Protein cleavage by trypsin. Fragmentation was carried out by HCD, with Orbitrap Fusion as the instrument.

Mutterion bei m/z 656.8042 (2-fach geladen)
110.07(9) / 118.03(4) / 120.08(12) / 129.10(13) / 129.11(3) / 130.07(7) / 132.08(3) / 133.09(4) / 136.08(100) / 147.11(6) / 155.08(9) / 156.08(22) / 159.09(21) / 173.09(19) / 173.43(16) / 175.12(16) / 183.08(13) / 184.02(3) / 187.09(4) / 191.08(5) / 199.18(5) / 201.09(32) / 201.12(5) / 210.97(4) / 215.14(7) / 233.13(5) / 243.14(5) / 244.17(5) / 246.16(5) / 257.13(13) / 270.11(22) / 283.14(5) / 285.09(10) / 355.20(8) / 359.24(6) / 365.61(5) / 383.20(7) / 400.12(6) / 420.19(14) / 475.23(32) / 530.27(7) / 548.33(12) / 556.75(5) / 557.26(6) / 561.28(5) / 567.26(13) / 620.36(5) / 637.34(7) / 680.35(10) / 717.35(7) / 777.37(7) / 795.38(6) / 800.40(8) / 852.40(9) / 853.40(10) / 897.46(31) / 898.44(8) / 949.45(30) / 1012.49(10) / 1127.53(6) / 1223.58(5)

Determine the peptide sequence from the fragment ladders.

The precursor ion at m/z 656.8042 carries charge 2+, so its neutral mass is 1311.594 Da.

Take water plus a proton (19.018) as the start and read the y series from the C-terminus:
y1 156.08: +137.06 = H
y2 257.13: +101.05 = T
y3 420.19: +163.06 = Y
y4 567.26: +147.07 = F
y5 680.35: +113.09 = L/I
y6 795.38: +115.03 = D
y7 852.40: +57.02 = G
y8 949.45: +97.05 = P
Final y -> MH+: 363.15 = an unassigned stretch

These steps get as far as [363.15 Da]PGDLFYTH, leaving the gaps open. Any L could be I.

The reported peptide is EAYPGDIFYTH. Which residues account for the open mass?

363.15: EAY, 363.143 by calculation
Its calculated mass is 1311.577 Da, and the precursor gives 1311.594.

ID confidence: very high
Fragment assignments:
- y1, 156.08
- y2, 257.13
- y3, 420.19
- y4, 567.26
- y5, 680.35
- y6, 795.38
- y7, 852.40
- y8, 949.45
- y8++, 475.23
- y9++, 556.75
- b2, 201.09
- y6-H2O, 777.37
- b2-H2O, 183.08
- a2, 173.09
- int. PG, 155.08
- int. PGD, 270.11
- int. PGDI, 383.20
- Imm-H, 110.07
- Imm-F, 120.08
- Imm-Y, 136.08